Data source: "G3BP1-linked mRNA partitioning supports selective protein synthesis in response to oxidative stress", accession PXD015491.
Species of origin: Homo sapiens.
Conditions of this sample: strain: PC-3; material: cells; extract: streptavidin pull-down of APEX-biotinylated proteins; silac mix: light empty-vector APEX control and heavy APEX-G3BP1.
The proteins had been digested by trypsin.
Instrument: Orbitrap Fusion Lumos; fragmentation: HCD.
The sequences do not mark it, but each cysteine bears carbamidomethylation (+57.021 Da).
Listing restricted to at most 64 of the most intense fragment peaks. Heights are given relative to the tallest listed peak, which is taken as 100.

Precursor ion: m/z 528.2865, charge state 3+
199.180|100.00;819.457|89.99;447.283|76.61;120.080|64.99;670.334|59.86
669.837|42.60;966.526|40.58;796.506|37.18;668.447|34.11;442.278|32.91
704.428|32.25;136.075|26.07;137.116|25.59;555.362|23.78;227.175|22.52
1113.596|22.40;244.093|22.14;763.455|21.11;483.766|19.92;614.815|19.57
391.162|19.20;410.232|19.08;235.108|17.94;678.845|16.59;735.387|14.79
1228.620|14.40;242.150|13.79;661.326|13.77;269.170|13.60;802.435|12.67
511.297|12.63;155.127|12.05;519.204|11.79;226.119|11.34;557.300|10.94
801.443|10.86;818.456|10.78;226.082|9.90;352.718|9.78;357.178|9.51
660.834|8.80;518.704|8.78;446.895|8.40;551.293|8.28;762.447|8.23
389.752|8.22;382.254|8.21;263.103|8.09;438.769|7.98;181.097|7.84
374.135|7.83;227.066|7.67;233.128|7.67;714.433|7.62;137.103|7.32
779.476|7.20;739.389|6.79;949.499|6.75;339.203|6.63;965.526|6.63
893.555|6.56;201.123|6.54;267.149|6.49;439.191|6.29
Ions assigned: none
Candidates, best first: none found